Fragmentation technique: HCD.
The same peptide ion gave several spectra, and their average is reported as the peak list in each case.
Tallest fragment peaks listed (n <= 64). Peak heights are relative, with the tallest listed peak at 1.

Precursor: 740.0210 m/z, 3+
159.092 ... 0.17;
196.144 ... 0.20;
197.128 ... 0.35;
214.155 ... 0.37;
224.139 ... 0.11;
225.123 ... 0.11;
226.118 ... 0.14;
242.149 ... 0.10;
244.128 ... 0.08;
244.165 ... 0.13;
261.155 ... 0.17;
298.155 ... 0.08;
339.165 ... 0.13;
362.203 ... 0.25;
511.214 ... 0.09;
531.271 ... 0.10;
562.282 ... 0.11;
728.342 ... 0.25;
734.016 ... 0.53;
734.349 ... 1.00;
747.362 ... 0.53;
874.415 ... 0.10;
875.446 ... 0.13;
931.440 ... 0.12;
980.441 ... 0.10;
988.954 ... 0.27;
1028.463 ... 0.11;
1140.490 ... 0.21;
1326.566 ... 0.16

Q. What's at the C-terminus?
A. That is lysine (K).

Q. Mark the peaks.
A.
261.16  y2 +NK
362.20  y3 +T
562.28  y5 +AE
747.36  y7 +GQ
531.27  y9++ +WK
874.42  y15++
931.44  y16++ +N
988.95  y17++ +D
242.15  b2 +QL
244.13  y2-NH3
980.44  y17-NH3++
224.14  b2-H2O
225.12  b2-NH3
339.17  b3-H2O
511.21  b5-NH3
1140.49  b10-NH3
1326.57  b11-NH3
214.16  a2
734.02  prec-H2O+++
734.35  prec-NH3+++
159.09  Imm-W

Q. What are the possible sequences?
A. QLDNGQSREEWKGQAETNK
Estimated confidence: 99%